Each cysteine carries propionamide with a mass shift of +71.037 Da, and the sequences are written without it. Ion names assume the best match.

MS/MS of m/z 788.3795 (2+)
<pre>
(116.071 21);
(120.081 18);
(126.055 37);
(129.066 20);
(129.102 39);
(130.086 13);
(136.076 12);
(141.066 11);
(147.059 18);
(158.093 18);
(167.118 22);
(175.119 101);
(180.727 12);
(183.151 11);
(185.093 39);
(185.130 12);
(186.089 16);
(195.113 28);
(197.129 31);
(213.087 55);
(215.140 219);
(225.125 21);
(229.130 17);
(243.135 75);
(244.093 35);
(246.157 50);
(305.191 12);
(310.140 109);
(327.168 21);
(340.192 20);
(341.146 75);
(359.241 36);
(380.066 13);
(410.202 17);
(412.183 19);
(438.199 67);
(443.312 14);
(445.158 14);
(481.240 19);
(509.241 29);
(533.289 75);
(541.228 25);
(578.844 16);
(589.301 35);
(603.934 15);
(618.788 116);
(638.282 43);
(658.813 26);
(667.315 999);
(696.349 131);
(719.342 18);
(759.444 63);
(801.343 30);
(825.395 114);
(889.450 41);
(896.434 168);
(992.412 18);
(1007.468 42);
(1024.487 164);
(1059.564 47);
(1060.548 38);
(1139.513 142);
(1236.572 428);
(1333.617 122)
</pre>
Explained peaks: 175.119: y1 +R; 246.157: y2 +A; 359.241: y3 +I; 533.289: y4 +C; 696.349: y5 +Y; 825.395: y6 +E; 896.434: y7 +A; 1024.487: y8 +Q; 1139.513: y9 +D; 1236.572: y10 +P; 618.788: y10(2+); 1333.617: y11 +P; 667.315: y11(2+); 243.135: b2 +EL; 340.192: b3 +P; 158.093: y1-17; 229.130: y2-17; 1007.468: y8-17; 225.125: b2-18; 215.140: a2; 167.118: internal-PP-28; 185.093: internal-PD-28; 185.130: internal-IA; 195.113: internal-PP; 213.087: internal-PD; 244.093: internal-DQ; 310.140: internal-PPD; 341.146: internal-PDQ; 412.183: internal-PDQA; 438.199: internal-PPDQ; 509.241: internal-PPDQA; 541.228: internal-PDQAE; 638.282: internal-PPDQAE; 136.076: immonium Y
Potential peptides:
#1 ELPPDQAEYCIAR	0.99
PTMs: only the fixed ones | Precursor error: +2.9 ppm | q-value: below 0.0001 | Precursor neutral mass: 1574.744 Da

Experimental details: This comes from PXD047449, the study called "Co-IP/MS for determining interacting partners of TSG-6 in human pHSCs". The material is from Homo sapiens. The sample: material: primary hepatic stellate cells; treatment: vehicle (PBS); time: 2 h; extract: anti-His tag co-immunoprecipitation. Proteins were digested with trypsin. The measurements used Orbitrap Fusion as the mass spectrometer and HCD for fragmentation.